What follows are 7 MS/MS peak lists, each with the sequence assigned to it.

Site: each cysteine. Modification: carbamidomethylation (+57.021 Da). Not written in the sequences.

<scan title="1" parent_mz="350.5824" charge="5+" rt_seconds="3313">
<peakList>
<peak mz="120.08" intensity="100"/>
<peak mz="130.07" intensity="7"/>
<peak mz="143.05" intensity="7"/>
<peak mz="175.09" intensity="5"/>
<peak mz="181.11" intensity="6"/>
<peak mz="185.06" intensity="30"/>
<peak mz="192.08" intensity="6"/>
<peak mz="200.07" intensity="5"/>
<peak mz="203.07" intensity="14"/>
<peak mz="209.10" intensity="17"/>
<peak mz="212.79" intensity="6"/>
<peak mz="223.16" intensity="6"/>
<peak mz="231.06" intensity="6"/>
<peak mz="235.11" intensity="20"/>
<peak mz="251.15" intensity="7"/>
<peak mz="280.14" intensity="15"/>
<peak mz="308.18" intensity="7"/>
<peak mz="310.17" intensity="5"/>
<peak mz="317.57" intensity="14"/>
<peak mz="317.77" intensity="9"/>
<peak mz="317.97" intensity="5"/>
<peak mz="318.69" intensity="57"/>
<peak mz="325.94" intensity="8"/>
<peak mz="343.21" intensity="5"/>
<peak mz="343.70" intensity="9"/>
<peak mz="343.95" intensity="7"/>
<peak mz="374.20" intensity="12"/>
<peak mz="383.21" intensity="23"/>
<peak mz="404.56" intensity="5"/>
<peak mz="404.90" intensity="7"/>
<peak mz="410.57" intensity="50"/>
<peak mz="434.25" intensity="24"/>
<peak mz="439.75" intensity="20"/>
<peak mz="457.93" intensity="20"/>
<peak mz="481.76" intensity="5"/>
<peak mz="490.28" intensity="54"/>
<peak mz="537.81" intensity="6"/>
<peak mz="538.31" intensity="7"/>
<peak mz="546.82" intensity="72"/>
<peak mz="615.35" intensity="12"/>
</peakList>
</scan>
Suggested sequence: DDFAAHLTLEHRAPR, 99%
Fragment assignments: 343.21 = y3, 318.69 = y5²⁺, 212.79 = y5³⁺, 383.21 = y6²⁺, 439.75 = y7²⁺, 490.28 = y8²⁺, 546.82 = y9²⁺, 615.35 = y10²⁺, 410.57 = y10³⁺, 434.25 = y11³⁺, 457.93 = y12³⁺, 231.06 = b2, 310.17 = y5-NH3²⁺, 374.20 = y6-H2O²⁺, 481.76 = y8-NH3²⁺, 537.81 = y9-H2O²⁺, 538.31 = y9-NH3²⁺, 203.07 = a2, 181.11 = int AH-CO, 209.10 = int AH, 223.16 = int HL-CO, 251.15 = int HL, 280.14 = int AAH, 120.08 = imm. F

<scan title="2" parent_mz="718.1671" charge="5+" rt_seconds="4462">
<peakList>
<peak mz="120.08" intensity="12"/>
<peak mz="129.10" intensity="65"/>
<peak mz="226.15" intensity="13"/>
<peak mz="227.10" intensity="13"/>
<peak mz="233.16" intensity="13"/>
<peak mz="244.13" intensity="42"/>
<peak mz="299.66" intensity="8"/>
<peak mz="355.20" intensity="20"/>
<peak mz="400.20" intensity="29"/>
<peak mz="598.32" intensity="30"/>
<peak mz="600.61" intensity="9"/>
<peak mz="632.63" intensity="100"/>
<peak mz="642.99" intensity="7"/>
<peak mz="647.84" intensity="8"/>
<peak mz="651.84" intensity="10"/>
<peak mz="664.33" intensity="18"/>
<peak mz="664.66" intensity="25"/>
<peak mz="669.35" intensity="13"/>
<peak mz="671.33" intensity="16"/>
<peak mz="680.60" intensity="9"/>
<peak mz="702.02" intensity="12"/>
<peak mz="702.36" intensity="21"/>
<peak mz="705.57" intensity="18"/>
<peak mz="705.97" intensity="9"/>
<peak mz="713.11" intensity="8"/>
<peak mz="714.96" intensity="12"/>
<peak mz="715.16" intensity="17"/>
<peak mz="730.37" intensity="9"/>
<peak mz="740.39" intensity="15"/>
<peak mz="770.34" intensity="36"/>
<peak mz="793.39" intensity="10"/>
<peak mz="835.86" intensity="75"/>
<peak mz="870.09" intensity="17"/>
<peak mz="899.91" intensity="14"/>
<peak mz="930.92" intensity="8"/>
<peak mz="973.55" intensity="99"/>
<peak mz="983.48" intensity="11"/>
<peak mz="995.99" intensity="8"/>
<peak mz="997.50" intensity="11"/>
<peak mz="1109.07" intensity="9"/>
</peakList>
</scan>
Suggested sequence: DRVYHQLM(+15.99)GHRPQLENLLCKVNEAAPEKPQ, 90%
Fragment assignments: 244.13 = y2, 598.32 = y5, 299.66 = y5²⁺, 669.35 = y6, 740.39 = y7, 983.48 = y9, 671.33 = b5, 400.20 = b6²⁺, 995.99 = b16²⁺, 664.33 = b16³⁺, 702.02 = b17³⁺, 1109.07 = b18²⁺, 227.10 = y2-NH3, 355.20 = y3-NH3, 664.66 = b16³⁺ isotope, 702.36 = b17³⁺ isotope

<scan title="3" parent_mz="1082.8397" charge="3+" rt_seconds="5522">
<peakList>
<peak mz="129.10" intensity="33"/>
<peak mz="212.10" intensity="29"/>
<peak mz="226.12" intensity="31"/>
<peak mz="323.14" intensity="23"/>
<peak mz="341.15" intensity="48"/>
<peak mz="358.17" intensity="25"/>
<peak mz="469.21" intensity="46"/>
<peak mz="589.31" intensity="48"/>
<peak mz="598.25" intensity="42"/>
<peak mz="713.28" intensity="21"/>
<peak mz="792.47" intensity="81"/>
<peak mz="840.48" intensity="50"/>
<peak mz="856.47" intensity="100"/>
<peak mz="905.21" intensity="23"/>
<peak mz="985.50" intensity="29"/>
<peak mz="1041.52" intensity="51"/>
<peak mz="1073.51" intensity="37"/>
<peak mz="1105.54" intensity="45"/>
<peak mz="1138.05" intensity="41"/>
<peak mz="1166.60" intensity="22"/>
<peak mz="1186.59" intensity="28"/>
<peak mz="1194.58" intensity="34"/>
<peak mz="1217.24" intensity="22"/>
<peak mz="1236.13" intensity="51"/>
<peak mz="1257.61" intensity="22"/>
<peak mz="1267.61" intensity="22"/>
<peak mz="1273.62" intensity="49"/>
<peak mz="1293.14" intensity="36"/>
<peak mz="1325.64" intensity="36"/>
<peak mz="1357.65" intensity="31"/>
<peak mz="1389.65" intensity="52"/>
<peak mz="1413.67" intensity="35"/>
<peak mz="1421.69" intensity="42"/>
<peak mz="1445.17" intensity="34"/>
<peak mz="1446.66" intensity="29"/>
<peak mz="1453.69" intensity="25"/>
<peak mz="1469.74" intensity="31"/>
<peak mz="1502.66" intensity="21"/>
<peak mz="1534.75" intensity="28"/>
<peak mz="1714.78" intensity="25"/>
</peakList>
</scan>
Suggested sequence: DPQQEDFLQGRMPGNPYSSNEPGIGPLM(+15.99)R, 90%
Fragment assignments: 589.31 = y5, 856.47 = y8, 1186.59 = y11, 1273.62 = y12, 1073.51 = y20²⁺, 1267.61 = y23²⁺, 1389.65 = y25²⁺, 1453.69 = y26²⁺, 341.15 = b3, 469.21 = b4, 598.25 = b5, 713.28 = b6, 792.47 = y8-CH4SO, 1469.74 = y14-CH4SO, 1357.65 = y25-CH4SO²⁺, 1421.69 = y26-CH4SO²⁺, 1445.17 = y26-NH3²⁺, 323.14 = b3-H2O, 212.10 = int NP, 226.12 = int PQ

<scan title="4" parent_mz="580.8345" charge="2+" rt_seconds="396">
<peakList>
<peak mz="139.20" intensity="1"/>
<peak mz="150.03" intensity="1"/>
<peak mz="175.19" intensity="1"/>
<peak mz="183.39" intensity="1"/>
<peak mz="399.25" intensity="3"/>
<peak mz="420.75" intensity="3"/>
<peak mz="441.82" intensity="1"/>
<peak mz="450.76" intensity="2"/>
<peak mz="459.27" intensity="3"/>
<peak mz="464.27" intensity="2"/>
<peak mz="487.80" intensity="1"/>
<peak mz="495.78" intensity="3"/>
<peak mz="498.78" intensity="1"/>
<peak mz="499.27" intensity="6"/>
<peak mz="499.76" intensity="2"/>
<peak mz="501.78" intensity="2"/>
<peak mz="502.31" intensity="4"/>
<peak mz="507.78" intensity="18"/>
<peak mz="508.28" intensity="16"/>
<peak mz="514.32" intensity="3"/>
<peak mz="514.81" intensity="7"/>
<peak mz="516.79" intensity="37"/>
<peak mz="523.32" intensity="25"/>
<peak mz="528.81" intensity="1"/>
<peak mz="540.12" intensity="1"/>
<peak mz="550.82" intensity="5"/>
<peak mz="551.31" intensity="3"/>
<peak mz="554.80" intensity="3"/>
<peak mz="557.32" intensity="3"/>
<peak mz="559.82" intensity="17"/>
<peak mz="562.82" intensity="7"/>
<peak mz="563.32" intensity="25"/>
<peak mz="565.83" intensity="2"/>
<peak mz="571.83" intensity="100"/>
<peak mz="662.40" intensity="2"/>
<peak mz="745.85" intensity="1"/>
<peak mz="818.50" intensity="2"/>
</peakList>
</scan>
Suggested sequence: DARRGKRSSK, 99%
Fragment assignments: 662.40 = y6, 818.50 = y7, 487.80 = y8²⁺, 523.32 = y9²⁺, 499.27 = b4, 420.75 = b7²⁺, 464.27 = b8²⁺, 507.78 = b9²⁺, 459.27 = y4-H2O, 514.32 = y9-H2O²⁺, 514.81 = y9-NH3²⁺, 498.78 = b9-H2O²⁺, 571.83 = prec-H2O²⁺

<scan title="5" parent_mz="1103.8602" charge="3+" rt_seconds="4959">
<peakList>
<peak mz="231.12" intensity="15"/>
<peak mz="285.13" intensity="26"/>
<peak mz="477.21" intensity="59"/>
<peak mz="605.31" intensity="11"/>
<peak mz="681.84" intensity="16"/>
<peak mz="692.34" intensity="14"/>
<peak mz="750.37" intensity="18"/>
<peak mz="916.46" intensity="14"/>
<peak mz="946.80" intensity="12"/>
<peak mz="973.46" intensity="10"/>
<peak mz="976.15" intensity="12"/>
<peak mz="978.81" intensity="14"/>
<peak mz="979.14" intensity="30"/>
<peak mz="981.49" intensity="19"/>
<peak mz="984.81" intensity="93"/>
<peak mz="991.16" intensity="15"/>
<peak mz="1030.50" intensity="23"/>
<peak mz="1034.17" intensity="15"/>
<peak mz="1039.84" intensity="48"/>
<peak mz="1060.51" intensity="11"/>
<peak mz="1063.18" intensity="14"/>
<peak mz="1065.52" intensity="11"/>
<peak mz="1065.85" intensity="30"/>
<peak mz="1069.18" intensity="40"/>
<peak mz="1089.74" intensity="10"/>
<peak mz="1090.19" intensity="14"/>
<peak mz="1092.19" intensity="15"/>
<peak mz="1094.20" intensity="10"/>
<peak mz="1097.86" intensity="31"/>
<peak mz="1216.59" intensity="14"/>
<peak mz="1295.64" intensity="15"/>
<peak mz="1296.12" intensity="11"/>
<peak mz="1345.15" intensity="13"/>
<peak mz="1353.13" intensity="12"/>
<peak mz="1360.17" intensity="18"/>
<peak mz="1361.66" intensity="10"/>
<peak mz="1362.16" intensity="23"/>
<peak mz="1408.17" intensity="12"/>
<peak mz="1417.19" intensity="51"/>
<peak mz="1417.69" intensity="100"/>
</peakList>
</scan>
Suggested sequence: DSNSRRATTPLYHGFKEVEENWSKHFSS, 90%
Fragment assignments: 477.21 = y4, 605.31 = y5, 692.34 = y6, 1065.52 = y27³⁺, 681.84 = b12²⁺, 750.37 = b13²⁺, 916.46 = b16²⁺, 1216.59 = b21²⁺, 1353.13 = b23²⁺, 1417.19 = b24²⁺, 1408.17 = b24-H2O²⁺, 1097.86 = prec-H2O³⁺, 1065.85 = y27³⁺ isotope, 1417.69 = b24²⁺ isotope

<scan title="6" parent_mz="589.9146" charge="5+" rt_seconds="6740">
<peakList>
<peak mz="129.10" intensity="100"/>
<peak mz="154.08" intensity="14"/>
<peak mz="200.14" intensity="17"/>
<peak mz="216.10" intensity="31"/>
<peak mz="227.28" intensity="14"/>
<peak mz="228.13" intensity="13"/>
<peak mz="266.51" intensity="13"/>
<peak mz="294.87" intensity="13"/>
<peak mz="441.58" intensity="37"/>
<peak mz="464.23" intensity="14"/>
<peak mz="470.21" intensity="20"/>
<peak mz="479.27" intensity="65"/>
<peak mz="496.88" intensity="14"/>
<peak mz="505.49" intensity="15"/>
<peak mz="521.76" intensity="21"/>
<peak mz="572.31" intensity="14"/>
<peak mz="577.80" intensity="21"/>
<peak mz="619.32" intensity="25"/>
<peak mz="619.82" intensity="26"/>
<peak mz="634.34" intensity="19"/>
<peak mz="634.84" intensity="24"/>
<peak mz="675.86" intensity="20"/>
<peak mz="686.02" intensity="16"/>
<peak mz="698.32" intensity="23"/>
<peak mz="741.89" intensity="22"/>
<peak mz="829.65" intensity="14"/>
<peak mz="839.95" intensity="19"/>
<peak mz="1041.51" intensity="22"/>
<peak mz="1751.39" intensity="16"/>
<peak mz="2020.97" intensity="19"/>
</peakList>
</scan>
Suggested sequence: DKLKTCTFKDIITNLLNTKLDCKY, 90%
Fragment assignments: 470.21 = y3, 698.32 = y5, 464.23 = y7²⁺, 1041.51 = y8, 577.80 = y9²⁺, 634.34 = y10²⁺, 741.89 = y12²⁺, 619.32 = b10²⁺, 675.86 = b11²⁺, 839.95 = b14²⁺, 619.82 = b10²⁺ isotope, 634.84 = y10²⁺ isotope

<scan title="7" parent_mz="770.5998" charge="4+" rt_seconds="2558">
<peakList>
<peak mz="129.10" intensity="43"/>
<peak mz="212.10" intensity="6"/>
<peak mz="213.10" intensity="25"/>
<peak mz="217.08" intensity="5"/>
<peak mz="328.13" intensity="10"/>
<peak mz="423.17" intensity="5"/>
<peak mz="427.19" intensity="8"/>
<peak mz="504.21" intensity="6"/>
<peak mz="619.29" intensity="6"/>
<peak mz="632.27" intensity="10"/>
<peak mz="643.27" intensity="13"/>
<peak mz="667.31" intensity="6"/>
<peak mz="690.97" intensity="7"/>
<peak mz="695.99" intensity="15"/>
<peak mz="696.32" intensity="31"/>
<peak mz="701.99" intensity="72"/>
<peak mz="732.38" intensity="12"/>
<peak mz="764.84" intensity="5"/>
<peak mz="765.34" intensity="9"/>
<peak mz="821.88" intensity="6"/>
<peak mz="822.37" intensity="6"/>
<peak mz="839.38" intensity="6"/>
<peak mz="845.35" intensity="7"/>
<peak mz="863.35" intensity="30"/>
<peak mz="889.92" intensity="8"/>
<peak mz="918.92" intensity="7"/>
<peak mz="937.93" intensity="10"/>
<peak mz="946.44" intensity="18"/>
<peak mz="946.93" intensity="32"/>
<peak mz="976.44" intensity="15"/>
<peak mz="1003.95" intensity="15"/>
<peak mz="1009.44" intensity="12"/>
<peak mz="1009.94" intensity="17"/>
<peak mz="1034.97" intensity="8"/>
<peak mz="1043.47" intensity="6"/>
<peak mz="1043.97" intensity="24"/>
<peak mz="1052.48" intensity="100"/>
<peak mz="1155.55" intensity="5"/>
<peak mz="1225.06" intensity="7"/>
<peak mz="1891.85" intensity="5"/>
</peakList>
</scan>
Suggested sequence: DEKMQSSGIPNGGHIRQESQEQSEVDHG, 90%
Fragment assignments: 213.10 = y2, 328.13 = y3, 427.19 = y4, 643.27 = y6, 764.84 = y13²⁺, 889.92 = y15²⁺, 946.93 = y17²⁺, 1003.95 = y18²⁺, 1052.48 = y19²⁺, 701.99 = y19³⁺, 504.21 = b4, 632.27 = b5, 863.35 = b8, 976.44 = b9, 937.93 = y17-H2O²⁺, 1043.47 = y19-H2O²⁺, 1043.97 = y19-NH3²⁺, 845.35 = b8-H2O, 423.17 = b8-H2O²⁺, 217.08 = a2, 212.10 = int PN, 765.34 = y13²⁺ isotope

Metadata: The protease used was Asp-N. Data were collected with HCD fragmentation on Orbitrap Exploris 480.